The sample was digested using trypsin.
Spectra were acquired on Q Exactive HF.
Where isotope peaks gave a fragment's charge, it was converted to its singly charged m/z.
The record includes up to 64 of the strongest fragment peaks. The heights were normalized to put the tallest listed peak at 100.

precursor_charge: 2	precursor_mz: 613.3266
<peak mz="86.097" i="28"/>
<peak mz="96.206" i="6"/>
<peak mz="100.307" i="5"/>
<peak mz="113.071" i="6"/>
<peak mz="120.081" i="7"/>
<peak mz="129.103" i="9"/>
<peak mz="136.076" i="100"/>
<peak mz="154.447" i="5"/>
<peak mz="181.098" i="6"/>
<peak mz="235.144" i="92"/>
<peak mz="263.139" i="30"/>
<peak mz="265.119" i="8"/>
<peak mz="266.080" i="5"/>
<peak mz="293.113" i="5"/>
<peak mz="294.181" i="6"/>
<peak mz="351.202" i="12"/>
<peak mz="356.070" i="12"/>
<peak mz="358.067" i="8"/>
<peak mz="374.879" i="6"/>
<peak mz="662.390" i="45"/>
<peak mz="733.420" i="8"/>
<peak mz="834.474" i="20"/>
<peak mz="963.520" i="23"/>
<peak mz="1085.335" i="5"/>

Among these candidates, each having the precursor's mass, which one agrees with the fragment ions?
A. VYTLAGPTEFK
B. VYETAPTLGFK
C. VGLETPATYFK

Final answer: B, VYETAPTLGFK.

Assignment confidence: 99%
Ions assigned:
- imm. L/I, 86.097
- imm. F, 120.081
- y1-H2O+, 129.103
- imm. Y, 136.076
- a2+, 235.144
- b2+, 263.139
- int. YE-CO, 265.119
- int. YE, 293.113
- y2+, 294.181
- y3+, 351.202
- y6+, 662.390
- y7+, 733.420
- y8+, 834.474
- y9+, 963.520